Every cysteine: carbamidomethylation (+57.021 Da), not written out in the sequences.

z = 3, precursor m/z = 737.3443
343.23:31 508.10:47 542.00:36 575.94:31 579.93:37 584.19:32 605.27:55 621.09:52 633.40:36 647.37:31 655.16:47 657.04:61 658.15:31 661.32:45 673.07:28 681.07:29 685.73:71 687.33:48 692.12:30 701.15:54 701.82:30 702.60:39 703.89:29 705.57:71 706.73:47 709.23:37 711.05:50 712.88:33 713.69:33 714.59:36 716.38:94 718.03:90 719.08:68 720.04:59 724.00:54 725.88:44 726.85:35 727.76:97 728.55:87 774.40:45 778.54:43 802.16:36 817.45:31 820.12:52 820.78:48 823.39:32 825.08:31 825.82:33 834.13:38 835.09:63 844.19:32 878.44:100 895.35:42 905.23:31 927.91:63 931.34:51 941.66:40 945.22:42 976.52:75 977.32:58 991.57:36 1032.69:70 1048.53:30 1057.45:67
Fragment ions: no assignments
Hits: unassigned

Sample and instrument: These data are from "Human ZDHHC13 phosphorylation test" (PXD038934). Taxonomy: Homo sapiens. Purified human ZDHHC13 protein was examined for phosphorylation sites. A gel band of the protein was analysed by LC-MS/MS. There is no comparison between conditions. Conditions of this sample: material: purified ZDHHC13 protein gel band. Instrument used: Orbitrap Fusion. Fragment masses are of low resolution, good to about 0.5 m/z.